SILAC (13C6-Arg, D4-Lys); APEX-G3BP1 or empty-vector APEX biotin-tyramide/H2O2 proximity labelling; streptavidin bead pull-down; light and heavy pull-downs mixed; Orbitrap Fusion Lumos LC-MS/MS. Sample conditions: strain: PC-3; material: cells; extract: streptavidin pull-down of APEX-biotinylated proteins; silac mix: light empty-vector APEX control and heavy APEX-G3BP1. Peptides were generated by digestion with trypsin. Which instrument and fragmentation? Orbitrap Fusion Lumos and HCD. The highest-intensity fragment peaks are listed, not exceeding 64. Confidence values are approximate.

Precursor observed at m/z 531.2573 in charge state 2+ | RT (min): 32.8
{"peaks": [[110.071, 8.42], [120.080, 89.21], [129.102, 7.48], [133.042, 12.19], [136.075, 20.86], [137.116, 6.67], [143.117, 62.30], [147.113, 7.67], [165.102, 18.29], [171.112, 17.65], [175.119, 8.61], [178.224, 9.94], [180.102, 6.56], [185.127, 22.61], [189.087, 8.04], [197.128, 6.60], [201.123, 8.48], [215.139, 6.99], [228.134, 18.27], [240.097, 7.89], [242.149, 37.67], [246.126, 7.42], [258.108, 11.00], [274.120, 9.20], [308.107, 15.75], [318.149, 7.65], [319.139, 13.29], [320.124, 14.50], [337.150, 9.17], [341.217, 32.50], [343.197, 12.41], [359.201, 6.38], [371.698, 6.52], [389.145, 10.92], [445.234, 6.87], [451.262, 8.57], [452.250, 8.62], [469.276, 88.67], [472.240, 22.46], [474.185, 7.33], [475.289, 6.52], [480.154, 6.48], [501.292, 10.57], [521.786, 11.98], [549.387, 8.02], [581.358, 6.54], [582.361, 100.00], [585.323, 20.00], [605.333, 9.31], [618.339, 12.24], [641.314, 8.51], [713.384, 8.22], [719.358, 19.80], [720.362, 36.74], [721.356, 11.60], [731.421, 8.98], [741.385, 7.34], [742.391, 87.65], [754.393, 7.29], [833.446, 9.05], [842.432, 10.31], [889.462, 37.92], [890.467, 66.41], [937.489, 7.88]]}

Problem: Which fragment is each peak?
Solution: 185.127 y1, 242.149 y2, 341.217 y3, 469.276 y4, 582.361 y5, 742.391 y6, 371.698 y6^2, 889.462 y7, 445.234 y7^2, 320.124 b3, 480.154 b4, 451.262 y4-H2O, 452.250 y4-NH3, 228.134 internal-QV, 246.126 internal-C[Carbamidomethyl]I-CO, 274.120 internal-C[Carbamidomethyl]I, 308.107 internal-FC[Carbamidomethyl], 120.080 immonium F, 133.042 immonium C(cam)

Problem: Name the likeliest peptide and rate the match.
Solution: GDFC[Carbamidomethyl]IQVGR[Label:13C(6)15N(4)]
Match probability: 0.99